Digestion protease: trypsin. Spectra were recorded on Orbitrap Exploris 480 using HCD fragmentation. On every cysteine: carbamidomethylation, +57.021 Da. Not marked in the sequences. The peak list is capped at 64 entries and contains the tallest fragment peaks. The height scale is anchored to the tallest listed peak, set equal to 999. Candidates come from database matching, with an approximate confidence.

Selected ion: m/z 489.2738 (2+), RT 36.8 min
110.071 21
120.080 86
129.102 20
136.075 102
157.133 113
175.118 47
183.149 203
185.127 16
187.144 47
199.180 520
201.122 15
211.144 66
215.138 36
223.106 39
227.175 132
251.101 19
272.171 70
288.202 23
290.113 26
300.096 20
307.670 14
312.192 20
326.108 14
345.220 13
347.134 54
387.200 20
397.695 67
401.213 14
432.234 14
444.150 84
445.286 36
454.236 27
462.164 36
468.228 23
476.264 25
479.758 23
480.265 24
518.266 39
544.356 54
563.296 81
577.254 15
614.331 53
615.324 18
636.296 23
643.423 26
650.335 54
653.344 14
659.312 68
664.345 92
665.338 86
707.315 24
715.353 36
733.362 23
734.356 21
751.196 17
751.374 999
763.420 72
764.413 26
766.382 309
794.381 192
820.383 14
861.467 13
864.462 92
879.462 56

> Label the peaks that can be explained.
y1 +R (175.12) | y3 +LG (345.22) | y4 +M (476.26) | y5 +S (563.30) | y6 +T (664.35) | y7 +S (751.37) | y8 +I (864.46) | b2 +LI (227.18) | y7-H2O (733.36) | a2 (199.18) | p-H2O^2 (480.27) | internal IS (201.12)

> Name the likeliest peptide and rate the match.
LISTSMLGR
P(correct): 0.99

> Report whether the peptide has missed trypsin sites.
There are none.